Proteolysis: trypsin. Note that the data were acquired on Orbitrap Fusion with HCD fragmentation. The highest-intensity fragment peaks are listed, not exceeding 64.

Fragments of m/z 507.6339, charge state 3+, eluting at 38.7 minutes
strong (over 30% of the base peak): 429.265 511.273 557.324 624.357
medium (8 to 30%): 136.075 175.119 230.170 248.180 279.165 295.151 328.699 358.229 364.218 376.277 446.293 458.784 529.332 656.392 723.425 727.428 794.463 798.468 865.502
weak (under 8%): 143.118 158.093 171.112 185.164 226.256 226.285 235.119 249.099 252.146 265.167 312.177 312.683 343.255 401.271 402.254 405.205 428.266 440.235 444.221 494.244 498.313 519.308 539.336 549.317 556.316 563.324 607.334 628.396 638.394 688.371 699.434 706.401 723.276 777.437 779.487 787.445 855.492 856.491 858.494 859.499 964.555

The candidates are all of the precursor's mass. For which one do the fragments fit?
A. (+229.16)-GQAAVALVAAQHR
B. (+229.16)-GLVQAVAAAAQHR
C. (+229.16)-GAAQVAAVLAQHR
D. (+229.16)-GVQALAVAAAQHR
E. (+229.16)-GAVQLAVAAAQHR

Pick C, (+229.16)-GAAQVAAVLAQHR. Count of matched b and y ions: 10 for A, 4 for B, 15 for C, 4 for D and 5 for E.

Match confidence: 0.99
Peak identities: {"internal VA-CO": 143.118, "y1-NH3": 158.093, "internal VA": 171.112, "y1": 175.119, "tag ion": 230.170, "y2-NH3": 295.151, "y2": 312.177, "y5++": 312.683, "b2": 358.229, "a3": 401.271, "b3": 429.265, "y3": 440.235, "y4-NH3": 494.244, "y4": 511.273, "a4": 529.332, "b4": 557.324, "y5-NH3": 607.334, "y5": 624.357, "a5": 628.396, "b5": 656.392, "a6": 699.434, "y6-NH3": 706.401, "y6": 723.425, "b6": 727.428, "y7-NH3": 777.437, "y7": 794.463, "b7": 798.468, "y8": 865.502}